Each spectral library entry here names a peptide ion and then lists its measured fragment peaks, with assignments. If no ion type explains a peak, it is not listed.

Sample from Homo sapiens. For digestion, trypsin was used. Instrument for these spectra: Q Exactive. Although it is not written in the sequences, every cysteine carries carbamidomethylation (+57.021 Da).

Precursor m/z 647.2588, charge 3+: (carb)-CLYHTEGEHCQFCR
	133.043 / 231 [imm(C(cam))]
	175.119 / 204 [y1+]
	176.049 / 363 [a1+]
	204.044 / 981 [b1+]
	273.134 / 205 [internal YH-CO]
	301.129 / 818 [internal YH]
	306.120 / 125 [internal GEH-H2O]
	317.128 / 876 [b2+]
	324.130 / 102 [internal GEH]
	335.150 / 251 [y2+]
	385.658 / 125 [y5++]
	414.215 / 207 [internal LYH]
	454.187 / 1383 [y6++]
	482.218 / 1216 [y3+]
	487.531 / 626 [y11+++]
	547.218 / 1433 [y8++]
	593.248 / 464 [y4-NH3+]
	610.276 / 2624 [y4+]
	611.741 / 528 [y9++]
	653.256 / 809 [y10-H2O++]
	662.264 / 4928 [y10++]
	721.788 / 4860 [y11-H2O++]
	730.793 / 5706 [y11++]
	770.307 / 9026 [y5+]
	803.319 / 1920 [b12++]
	812.322 / 4546 [y12++]
	907.365 / 3759 [y6+]
	1093.431 / 5801 [y8+]
	1222.474 / 7379 [y9+]
	1323.520 / 10000 [y10+]
Est. probability: 90%